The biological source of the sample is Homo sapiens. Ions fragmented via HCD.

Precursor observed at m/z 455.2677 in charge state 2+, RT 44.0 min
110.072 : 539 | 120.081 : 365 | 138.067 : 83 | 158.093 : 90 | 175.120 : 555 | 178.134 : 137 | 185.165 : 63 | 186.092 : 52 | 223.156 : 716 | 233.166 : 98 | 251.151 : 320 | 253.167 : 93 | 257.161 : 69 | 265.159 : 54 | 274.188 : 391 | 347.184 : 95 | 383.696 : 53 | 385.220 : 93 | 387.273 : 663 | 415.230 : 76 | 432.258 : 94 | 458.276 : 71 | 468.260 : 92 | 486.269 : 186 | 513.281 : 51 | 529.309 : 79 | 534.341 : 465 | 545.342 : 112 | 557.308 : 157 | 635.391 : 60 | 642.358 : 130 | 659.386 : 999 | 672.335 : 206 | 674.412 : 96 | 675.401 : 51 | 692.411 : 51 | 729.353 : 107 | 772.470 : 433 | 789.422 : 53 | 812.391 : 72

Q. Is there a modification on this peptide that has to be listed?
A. No, none.

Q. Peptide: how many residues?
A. Peptide length = 8 residues.

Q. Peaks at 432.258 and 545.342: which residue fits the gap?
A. Gap of 113.084 observed, consistent with residue mass 113.084 for leucine or isoleucine (L/I).

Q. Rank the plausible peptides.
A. HINISGLR - very high, 99%

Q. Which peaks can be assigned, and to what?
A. Imm-H at 110.072, y1-NH3 at 158.093, y1 at 175.120, a2 at 223.156, b2 at 251.151, b3-H2O at 347.184, y4-NH3 at 415.230, y4 at 432.258, y5 at 545.342, y6-NH3 at 642.358, y6 at 659.386, y7 at 772.470